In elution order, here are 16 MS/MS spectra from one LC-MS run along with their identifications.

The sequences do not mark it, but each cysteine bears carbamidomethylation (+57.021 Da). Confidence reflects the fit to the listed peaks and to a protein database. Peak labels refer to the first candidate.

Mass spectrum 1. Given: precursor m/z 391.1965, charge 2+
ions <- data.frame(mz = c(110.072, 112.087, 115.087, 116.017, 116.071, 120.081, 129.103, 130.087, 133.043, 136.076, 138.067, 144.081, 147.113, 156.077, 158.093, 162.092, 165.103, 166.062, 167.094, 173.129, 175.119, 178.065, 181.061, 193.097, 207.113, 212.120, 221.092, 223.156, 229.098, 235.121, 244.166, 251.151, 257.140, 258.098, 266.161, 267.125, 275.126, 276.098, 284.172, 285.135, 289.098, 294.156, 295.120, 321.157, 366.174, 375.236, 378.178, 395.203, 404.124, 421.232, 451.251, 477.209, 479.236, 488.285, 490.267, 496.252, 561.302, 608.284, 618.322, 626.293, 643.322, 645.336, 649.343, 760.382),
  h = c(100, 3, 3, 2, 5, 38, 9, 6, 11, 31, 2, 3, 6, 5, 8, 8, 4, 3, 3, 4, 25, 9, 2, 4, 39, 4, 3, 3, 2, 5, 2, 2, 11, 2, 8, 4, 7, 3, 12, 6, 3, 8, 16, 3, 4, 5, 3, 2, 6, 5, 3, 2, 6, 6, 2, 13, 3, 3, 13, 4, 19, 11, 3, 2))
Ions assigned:
175.12	y1
375.24	y3
490.27	y4
561.30	y5
618.32	y6
221.09	b2
158.09	y1-17
193.10	a2
112.09	Imm-R-17
136.08	Imm-Y
First choice: YGADTVR
Estimated confidence: 0.98
Mods: none
Matched intensity: 18%
Measured neutral mass: 780.378 Da

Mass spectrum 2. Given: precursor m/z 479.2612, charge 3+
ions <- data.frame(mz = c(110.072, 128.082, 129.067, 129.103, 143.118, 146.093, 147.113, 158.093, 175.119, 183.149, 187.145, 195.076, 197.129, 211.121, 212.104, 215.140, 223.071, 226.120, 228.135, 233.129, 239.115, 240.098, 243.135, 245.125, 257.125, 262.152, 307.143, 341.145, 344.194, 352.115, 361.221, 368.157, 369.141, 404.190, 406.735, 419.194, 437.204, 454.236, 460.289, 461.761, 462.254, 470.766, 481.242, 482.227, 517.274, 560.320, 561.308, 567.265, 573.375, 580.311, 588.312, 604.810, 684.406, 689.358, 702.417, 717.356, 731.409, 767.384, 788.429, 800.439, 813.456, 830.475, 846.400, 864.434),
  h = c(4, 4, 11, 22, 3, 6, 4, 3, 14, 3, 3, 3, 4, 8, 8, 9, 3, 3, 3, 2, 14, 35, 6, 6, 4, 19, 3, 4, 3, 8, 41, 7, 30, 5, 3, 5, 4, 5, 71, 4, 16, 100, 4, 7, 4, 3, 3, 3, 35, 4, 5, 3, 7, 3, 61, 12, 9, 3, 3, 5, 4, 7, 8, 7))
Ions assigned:
147.11	y1
307.14	y2
567.27	y4
767.38	y6
864.43	y7
604.81	y10(2+)
129.10	y1-18
800.44	y7-64
First choice: KVTDKPSLLM[+15.9949]CK
Estimated confidence: 0.90
Mods: oxidation on M10
Matched intensity: 7%
Measured neutral mass: 1434.762 Da
Probably mixed in: QQEIVVSR (2+), giving y1 175.12, b2 257.13, y2 262.15, y3 361.22, y4 460.29, y5 573.38, y6 702.42, y7 830.48

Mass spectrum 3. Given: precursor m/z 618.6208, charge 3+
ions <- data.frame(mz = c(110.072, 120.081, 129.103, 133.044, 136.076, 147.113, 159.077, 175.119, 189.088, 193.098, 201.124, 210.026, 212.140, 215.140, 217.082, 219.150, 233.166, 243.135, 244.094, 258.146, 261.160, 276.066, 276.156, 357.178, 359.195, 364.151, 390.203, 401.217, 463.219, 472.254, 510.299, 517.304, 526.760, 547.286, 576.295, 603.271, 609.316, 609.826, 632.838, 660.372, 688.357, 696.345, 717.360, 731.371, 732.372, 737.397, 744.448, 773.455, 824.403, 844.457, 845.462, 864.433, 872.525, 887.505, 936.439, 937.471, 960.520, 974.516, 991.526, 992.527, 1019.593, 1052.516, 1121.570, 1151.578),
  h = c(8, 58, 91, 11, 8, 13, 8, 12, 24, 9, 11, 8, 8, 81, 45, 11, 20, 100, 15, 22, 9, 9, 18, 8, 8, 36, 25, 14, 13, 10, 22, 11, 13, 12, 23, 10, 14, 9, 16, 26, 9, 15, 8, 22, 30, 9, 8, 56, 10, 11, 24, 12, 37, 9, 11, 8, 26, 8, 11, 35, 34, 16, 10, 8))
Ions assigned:
175.12	y1
401.22	y3
472.25	y4
609.32	y5
696.35	y6
824.40	y7
1052.52	y9
526.76	y9(2+)
1151.58	y10
576.30	y10(2+)
632.84	y11(2+)
688.36	y12-17(2+)
159.08	a2
110.07	Imm-H
133.04	Imm-C(cam)
First choice: ADCDQLVDLQSHAPER
Estimated confidence: 0.90
Mods: only the fixed ones
Matched intensity: 15%
Measured neutral mass: 1852.841 Da

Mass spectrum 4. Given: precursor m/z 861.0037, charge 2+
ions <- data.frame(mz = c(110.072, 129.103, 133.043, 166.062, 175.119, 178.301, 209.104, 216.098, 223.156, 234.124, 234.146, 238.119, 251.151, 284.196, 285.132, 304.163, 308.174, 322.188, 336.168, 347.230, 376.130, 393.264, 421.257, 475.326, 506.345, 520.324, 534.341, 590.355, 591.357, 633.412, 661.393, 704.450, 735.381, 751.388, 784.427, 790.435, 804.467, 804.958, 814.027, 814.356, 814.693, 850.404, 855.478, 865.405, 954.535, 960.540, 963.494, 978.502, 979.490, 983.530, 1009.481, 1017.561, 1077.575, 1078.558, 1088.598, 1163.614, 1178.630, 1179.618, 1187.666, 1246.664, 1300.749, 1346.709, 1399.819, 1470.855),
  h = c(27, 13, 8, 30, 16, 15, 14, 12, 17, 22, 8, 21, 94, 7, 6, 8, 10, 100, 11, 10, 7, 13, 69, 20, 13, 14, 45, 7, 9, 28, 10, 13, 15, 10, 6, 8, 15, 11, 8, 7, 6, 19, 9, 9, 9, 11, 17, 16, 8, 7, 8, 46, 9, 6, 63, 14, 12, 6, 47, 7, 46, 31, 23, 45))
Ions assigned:
234.15	y2
347.23	y3
475.33	y4
960.54	y9
1017.56	y10
1088.60	y11
1187.67	y12
1300.75	y13
1399.82	y14
1470.86	y15
804.47	y16(2+)
251.15	b2
322.19	b3
421.26	b4
534.34	b5
633.41	b6
704.45	b7
129.10	y1-18
223.16	a2
393.26	a4
506.35	a5
209.10	internal-HA
284.20	internal-AVL
308.17	internal-HAV
110.07	Imm-H
First choice: IHAVLVAGGVEAEKLSK
Estimated confidence: 0.99
Mods: none
Matched intensity: 64%
Measured neutral mass: 1719.993 Da

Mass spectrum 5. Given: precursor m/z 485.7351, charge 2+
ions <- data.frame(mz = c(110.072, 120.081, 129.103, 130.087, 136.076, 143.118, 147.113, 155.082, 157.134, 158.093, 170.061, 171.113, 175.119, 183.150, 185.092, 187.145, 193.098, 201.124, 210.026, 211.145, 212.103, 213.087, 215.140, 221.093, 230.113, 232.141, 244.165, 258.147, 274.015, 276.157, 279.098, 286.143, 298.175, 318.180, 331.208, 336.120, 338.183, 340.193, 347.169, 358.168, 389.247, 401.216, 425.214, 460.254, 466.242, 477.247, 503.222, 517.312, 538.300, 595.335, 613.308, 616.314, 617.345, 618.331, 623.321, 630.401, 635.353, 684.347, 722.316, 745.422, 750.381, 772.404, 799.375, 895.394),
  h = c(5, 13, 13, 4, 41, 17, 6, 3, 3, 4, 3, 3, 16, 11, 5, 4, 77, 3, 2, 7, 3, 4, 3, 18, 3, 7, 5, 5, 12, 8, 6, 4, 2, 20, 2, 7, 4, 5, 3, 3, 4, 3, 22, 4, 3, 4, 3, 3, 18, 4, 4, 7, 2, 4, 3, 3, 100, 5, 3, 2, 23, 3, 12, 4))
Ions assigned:
175.12	y1
338.18	y2
425.21	y3
538.30	y4
635.35	y5
318.18	y5(2+)
750.38	y6
221.09	b2
336.12	b3
158.09	y1-17
617.35	y5-18
618.33	y5-17
193.10	a2
183.15	internal-PL-28
185.09	internal-DP-28
201.12	internal-LS
211.15	internal-PL
213.09	internal-DP
279.10	internal-YD
298.18	internal-PLS
136.08	Imm-Y
First choice: GYDPLSYR
Estimated confidence: 0.99
Mods: none
Matched intensity: 65%
Measured neutral mass: 969.456 Da

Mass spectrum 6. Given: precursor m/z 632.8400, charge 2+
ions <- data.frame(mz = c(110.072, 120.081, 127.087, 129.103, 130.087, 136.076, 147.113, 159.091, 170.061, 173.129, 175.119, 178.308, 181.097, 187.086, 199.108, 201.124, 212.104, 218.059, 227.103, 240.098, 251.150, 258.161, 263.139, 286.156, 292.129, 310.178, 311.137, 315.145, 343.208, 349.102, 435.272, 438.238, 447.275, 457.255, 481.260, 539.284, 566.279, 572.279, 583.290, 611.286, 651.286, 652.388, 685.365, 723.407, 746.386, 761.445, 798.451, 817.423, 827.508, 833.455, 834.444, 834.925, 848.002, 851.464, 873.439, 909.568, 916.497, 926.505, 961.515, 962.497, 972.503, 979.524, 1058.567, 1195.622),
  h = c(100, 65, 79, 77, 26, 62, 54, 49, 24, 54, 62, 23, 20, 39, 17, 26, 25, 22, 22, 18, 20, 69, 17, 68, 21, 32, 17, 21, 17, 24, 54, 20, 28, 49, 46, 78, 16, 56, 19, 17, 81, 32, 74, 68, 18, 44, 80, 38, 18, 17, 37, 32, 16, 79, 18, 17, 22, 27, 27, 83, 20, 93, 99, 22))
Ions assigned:
147.11	y1
310.18	y2
438.24	y3
539.28	y4
723.41	y6
851.46	y7
979.52	y8
286.16	b2
129.10	y1-18
130.09	y1-17
833.46	y7-18
834.44	y7-17
961.52	y8-18
962.50	y8-17
481.26	y8-18(2+)
258.16	a2
136.08	Imm-Y
159.09	Imm-W
First choice: VWQQAITQYK
Estimated confidence: 0.99
Mods: none
Matched intensity: 38%
Measured neutral mass: 1263.665 Da

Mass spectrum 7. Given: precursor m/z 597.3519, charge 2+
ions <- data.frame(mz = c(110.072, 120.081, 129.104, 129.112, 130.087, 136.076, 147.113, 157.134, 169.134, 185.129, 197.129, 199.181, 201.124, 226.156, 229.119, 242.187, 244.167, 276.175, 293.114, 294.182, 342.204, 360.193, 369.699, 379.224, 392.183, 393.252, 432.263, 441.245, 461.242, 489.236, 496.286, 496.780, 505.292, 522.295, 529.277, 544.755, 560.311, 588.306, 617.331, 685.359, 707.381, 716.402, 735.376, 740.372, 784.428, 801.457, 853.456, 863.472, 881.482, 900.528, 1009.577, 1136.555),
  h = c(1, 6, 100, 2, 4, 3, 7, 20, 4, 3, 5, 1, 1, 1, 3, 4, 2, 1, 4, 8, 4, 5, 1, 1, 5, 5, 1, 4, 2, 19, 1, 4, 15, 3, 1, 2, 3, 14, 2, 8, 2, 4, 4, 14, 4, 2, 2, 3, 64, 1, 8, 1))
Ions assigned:
147.11	y1
294.18	y2
393.25	y3
522.30	y4
685.36	y5
784.43	y6
881.48	y7
441.25	y7(2+)
1009.58	y8
505.29	y8(2+)
185.13	b2
801.46	b7
900.53	b8
129.10	y1-18
130.09	y1-17
276.18	y2-18
863.47	y7-18
496.29	y8-18(2+)
496.78	y8-17(2+)
157.13	a2
169.13	internal-PV-28
197.13	internal-PV
226.16	internal-KP
242.19	internal-IK
293.11	internal-YE
360.19	internal-PVY
392.18	internal-VYE
489.24	internal-PVYE
588.31	internal-PVYEV
735.38	internal-PVYEVF
120.08	Imm-F
136.08	Imm-Y
First choice: AIKPVYEVFK
Estimated confidence: 0.99
Mods: none
Matched intensity: 87%
Measured neutral mass: 1192.689 Da
Probably mixed in: IDIIPNPQER (2+), giving b2 229.12, b3 342.20, y4 529.28, y6 740.37, y7 853.46

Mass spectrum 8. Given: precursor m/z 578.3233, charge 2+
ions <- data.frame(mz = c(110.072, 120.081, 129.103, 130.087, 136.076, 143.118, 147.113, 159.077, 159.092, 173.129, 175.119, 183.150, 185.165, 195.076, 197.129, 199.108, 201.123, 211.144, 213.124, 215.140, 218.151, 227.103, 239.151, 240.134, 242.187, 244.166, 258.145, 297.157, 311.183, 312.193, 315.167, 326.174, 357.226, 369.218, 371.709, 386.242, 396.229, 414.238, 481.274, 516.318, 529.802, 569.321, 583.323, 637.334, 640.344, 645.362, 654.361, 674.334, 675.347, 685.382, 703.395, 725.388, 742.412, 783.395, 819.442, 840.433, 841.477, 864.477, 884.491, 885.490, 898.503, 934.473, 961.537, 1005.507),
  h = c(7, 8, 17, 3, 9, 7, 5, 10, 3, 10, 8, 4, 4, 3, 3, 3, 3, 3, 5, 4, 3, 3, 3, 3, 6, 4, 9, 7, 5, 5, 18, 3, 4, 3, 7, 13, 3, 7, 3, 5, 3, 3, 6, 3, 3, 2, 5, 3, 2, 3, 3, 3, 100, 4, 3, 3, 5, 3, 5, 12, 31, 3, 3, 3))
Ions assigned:
175.12	y1
516.32	y4
645.36	y5
742.41	y6
371.71	y6(2+)
841.48	y7
898.50	y8
159.08	b2
258.15	b3
315.17	b4
414.24	b5
725.39	y6-17
240.13	b3-18
297.16	b4-18
396.23	b5-18
386.24	a5
569.32	parent-18(2+)
197.13	internal-VP
199.11	internal-PE-28
227.10	internal-PE
326.17	internal-VPE
First choice: TGVGVPEVLER
Estimated confidence: 0.99
Mods: none
Matched intensity: 55%
Measured neutral mass: 1154.632 Da

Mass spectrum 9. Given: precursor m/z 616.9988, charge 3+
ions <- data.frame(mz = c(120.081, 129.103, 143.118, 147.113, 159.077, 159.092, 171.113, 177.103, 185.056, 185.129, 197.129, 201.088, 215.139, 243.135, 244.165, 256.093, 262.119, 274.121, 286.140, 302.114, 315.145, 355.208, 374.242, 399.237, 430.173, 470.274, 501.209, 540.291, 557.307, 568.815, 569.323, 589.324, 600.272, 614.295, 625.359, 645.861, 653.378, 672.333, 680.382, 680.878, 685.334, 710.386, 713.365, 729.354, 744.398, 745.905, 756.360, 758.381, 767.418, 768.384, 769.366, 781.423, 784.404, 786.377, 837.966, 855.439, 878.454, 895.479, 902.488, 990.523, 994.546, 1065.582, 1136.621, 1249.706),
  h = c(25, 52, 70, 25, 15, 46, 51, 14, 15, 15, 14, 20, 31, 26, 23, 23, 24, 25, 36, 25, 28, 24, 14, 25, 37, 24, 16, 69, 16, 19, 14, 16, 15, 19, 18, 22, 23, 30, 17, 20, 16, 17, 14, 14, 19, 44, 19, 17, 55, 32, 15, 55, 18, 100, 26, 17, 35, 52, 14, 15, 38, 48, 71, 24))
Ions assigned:
147.11	y1
355.21	y3
540.29	y5
653.38	y6
767.42	y7
895.48	y8
994.55	y9
1065.58	y10
1136.62	y11
568.82	y11(2+)
1249.71	y12
625.36	y12(2+)
171.11	b2
286.14	b3
713.37	b6
784.40	b7
855.44	b8
129.10	y1-18
878.45	y8-17
680.88	y13-17(2+)
143.12	a2
185.13	internal-IA
274.12	internal-DW-28
302.11	internal-DW
315.15	internal-WQ
430.17	internal-DWQ
501.21	internal-ADWQ
159.09	Imm-W
First choice: VADWQIAAVQNIGQHAK
Estimated confidence: 0.99
Mods: none
Matched intensity: 54%
Measured neutral mass: 1847.975 Da

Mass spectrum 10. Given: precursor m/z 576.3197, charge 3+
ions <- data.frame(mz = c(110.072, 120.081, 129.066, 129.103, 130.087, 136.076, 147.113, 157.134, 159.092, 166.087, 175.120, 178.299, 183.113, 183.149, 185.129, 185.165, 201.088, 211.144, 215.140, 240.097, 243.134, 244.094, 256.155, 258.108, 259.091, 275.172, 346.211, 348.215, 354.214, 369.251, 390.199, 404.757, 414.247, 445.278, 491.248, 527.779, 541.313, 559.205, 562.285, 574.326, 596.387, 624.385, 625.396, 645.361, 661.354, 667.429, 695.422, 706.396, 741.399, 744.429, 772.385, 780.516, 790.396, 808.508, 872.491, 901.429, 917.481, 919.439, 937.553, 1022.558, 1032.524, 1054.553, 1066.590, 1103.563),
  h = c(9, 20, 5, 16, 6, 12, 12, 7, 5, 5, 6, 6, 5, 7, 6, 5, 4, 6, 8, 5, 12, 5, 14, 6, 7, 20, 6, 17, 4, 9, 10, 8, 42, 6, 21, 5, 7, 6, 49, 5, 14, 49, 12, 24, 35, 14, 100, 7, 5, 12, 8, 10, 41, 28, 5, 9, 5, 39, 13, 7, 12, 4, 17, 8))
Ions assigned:
147.11	y1
275.17	y3
390.20	y4
491.25	y5
562.29	y6
661.35	y7
790.40	y8
919.44	y9
1032.52	y10
1103.56	y11
414.25	b4
256.16	b5(2+)
624.39	b6
695.42	b7
348.22	b7(2+)
808.51	b8
404.76	b8(2+)
937.55	b9
1066.59	b10
129.10	y1-18
130.09	y1-17
772.39	y8-18
901.43	y9-18
574.33	b11-18(2+)
596.39	a6
667.43	a7
780.52	a8
129.07	internal-GA
157.13	internal-IA-28
183.15	internal-LP-28
185.13	internal-IA
211.14	internal-LP
215.14	internal-LE-28
243.13	internal-LE
244.09	internal-DGA
First choice: RGSLPIALEEVATDGAK
Estimated confidence: 0.99
Mods: none
Matched intensity: 75%
Measured neutral mass: 1725.937 Da

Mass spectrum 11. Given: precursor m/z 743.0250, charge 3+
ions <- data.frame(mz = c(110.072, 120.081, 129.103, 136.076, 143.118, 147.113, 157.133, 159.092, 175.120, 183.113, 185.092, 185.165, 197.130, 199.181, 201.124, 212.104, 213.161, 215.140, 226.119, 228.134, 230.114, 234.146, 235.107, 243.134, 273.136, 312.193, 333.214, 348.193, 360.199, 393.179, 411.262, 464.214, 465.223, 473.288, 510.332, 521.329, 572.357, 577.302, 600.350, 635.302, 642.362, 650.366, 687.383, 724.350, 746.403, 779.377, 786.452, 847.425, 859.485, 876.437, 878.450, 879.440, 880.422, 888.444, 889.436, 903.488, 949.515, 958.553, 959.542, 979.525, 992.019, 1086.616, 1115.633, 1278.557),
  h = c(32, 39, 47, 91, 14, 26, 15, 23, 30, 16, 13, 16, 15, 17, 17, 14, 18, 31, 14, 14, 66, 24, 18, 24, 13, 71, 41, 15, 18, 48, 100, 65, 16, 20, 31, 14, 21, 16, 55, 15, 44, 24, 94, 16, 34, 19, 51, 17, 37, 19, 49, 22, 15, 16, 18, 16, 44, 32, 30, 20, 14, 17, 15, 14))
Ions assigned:
175.12	y1
600.35	y5
687.38	y6
786.45	y7
949.52	y8
1278.56	b13
226.12	internal-AGP
348.19	internal-YLA
136.08	Imm-Y
First choice: SGDSSYLAGPDDIYVSPSQIR
Estimated confidence: 0.90
Mods: none
Matched intensity: 22%
Measured neutral mass: 2226.053 Da

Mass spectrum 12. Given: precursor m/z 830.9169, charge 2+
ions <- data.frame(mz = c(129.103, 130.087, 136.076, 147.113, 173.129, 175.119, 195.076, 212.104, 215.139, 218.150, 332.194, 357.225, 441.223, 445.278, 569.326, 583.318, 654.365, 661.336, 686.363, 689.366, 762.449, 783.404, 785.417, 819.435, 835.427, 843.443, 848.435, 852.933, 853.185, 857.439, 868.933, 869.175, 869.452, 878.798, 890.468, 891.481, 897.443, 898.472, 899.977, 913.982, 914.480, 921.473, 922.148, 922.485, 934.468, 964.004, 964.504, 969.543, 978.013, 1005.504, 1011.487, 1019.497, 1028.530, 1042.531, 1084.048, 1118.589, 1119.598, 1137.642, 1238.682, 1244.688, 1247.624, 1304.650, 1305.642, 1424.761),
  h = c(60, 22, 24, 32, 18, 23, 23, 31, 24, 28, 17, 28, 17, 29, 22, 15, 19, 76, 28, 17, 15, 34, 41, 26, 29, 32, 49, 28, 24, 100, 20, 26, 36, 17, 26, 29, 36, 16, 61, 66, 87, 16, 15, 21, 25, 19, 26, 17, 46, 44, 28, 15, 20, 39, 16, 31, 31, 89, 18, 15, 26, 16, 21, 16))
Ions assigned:
175.12	y1
890.47	y7
1118.59	y9
1247.62	y10
1304.65	y11
215.14	a2
1119.60	y9 iso1
First choice: LENGEDLEMTIQLR
Estimated confidence: 0.85
Alternatives: anything else 0.15
Mods: none
Matched intensity: 9%
Measured neutral mass: 1659.819 Da

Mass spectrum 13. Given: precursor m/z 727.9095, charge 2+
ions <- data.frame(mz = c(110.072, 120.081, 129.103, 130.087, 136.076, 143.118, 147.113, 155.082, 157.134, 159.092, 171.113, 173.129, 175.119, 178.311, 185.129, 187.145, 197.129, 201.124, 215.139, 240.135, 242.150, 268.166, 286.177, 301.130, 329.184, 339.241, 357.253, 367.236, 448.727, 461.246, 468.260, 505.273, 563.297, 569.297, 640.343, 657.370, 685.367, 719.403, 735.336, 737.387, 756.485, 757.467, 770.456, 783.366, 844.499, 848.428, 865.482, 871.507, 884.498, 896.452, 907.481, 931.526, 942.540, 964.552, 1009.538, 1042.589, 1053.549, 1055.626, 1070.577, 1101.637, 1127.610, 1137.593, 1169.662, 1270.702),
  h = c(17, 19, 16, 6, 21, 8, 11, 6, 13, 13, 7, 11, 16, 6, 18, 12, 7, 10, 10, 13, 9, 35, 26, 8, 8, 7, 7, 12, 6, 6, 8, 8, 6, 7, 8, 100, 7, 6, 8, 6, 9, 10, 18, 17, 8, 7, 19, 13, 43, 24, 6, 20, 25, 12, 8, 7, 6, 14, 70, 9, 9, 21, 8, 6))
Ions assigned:
175.12	y1
461.25	y4
657.37	y6
329.18	y6(2+)
770.46	y7
884.50	y8
1070.58	y9
1270.70	y11
185.13	b2
286.18	b3
685.37	b6
640.34	y6-17
1053.55	y9-17
268.17	b3-18
367.24	b4-18
157.13	a2
719.40	parent-17(2+)
143.12	internal-VA-28
171.11	internal-VA
173.13	internal-TV-28
197.13	internal-PV
201.12	internal-TV
301.13	internal-WN
159.09	Imm-W
First choice: LATVWNIPVATNR
Estimated confidence: 0.99
Mods: none
Matched intensity: 50%
Measured neutral mass: 1453.804 Da

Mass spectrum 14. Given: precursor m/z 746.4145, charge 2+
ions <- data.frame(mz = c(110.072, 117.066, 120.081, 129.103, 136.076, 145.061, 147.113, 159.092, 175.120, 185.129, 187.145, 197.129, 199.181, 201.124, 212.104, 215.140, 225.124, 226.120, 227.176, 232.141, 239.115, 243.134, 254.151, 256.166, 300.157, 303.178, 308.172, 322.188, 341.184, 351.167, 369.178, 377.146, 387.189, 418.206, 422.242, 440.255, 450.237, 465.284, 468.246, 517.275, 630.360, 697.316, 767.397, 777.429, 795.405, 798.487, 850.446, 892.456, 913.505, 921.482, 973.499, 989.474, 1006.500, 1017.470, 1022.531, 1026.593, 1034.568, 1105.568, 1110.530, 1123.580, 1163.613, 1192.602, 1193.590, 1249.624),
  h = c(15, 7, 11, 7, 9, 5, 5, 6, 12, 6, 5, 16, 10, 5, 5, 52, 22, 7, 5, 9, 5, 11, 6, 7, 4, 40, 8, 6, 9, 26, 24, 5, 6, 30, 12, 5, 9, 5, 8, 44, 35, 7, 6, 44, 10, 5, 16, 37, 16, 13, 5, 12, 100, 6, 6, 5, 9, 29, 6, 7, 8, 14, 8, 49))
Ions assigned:
175.12	y1
322.19	y2
795.41	y7
1022.53	y9
1123.58	y10
185.13	b2
256.17	b3
1105.57	y10-18
120.08	Imm-F
First choice: IAALTNITTVGDFR
Estimated confidence: 0.90
Mods: none
Matched intensity: 10%
Measured neutral mass: 1490.814 Da

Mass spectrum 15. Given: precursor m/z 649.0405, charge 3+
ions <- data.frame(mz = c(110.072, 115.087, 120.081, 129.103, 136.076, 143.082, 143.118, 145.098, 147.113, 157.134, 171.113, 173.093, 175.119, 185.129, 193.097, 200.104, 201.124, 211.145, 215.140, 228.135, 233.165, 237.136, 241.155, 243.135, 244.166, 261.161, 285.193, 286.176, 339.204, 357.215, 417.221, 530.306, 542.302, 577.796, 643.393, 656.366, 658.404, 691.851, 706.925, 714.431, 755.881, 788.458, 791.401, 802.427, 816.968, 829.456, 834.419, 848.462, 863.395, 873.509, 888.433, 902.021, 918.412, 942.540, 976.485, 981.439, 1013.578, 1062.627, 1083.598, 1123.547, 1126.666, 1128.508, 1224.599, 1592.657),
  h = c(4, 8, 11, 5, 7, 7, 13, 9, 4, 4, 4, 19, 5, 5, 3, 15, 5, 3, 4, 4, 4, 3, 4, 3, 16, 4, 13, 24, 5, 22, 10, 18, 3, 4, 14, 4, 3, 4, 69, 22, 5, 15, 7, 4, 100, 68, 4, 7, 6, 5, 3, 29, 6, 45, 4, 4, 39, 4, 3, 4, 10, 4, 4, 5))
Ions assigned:
175.12	y1
848.46	y8
658.40	y12(2+)
706.93	y13(2+)
788.46	y14(2+)
816.97	y15(2+)
873.51	y16(2+)
902.02	y17(2+)
143.08	b2
200.10	b3
115.09	a2
228.14	internal-GIG
136.08	Imm-Y
First choice: AAGIGYPLVVRPSYVLGGR
Estimated confidence: 0.90
Mods: none
Matched intensity: 36%
Measured neutral mass: 1944.100 Da
Probably mixed in: TALAIDAIINQR (2+), giving b2 173.09, b3 286.18, b4 357.22, y3 417.22, y4 530.31, y5 643.39, b7 656.37, y6 714.43, y7 829.46, y8 942.54, y9 1013.58, y10 1126.67

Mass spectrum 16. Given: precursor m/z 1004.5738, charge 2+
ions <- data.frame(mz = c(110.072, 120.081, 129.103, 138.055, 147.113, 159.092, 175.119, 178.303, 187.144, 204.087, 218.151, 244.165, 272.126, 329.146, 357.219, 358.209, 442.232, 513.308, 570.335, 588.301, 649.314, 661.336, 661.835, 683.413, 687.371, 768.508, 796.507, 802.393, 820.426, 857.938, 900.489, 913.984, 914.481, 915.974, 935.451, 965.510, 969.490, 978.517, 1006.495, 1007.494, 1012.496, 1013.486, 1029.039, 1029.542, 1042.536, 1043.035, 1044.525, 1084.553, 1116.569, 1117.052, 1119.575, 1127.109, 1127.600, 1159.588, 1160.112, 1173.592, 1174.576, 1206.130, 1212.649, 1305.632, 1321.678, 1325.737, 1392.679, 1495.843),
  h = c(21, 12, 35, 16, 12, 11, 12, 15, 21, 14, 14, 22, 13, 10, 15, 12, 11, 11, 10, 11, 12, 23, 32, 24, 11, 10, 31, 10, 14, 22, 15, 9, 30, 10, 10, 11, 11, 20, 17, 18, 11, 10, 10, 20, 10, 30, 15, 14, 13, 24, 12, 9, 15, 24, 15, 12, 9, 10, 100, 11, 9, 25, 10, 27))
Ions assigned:
147.11	y1
244.17	y2
358.21	y3
588.30	y5
687.37	y6
802.39	y7
1212.65	y11
1325.74	y12
1495.84	y14
357.22	b3
513.31	b5
570.34	b6
683.41	b7
796.51	b8
129.10	y1-18
272.13	internal-DGV
329.15	internal-DGVG
First choice: LKDGVGLLPTVLDVTENPK
Estimated confidence: 0.99
Mods: none
Matched intensity: 35%
Measured neutral mass: 2007.133 Da

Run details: Protein cleavage by trypsin. Instrument = Orbitrap Fusion Lumos; fragmentation = HCD.